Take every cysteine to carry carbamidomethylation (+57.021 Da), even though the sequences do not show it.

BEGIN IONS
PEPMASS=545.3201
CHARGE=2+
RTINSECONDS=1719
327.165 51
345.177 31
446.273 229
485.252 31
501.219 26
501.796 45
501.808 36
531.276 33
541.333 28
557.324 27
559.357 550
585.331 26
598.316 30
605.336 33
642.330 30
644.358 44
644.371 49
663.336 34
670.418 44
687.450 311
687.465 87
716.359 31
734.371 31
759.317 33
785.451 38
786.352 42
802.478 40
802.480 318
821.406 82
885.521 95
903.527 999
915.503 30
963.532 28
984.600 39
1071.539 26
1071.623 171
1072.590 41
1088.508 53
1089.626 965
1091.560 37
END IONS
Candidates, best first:
- SVTDKLSAIR: 0.99
PTMs: none
Chemical formula: C46H84N14O16
Mass error: +6.1 ppm
Protein: Aminopeptidase P family protein (D1632_08100, A0A3M7LA11)
Location: 168-177
Protein's organism: Chryseobacterium nematophagum
Stretches of unproven order: S7-I9
Peak identities:
903.527  y8
1089.626  p
559.357  y5
687.450  y6
446.273  y4
885.521  y8-H2O
327.165  int TDK-H2O
501.796  y9^2
644.358  b6
670.418  y6-NH3
802.478  y7
984.600  y9-H2O
785.451  y7-NH3
531.276  b5
345.177  int TDK
915.503  b9

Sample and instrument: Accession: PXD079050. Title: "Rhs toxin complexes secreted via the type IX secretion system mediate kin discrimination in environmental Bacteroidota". Biological source: Chryseobacterium nematophagum. Proteins were subjected to digestion with trypsin. The instrument used was timsTOF HT.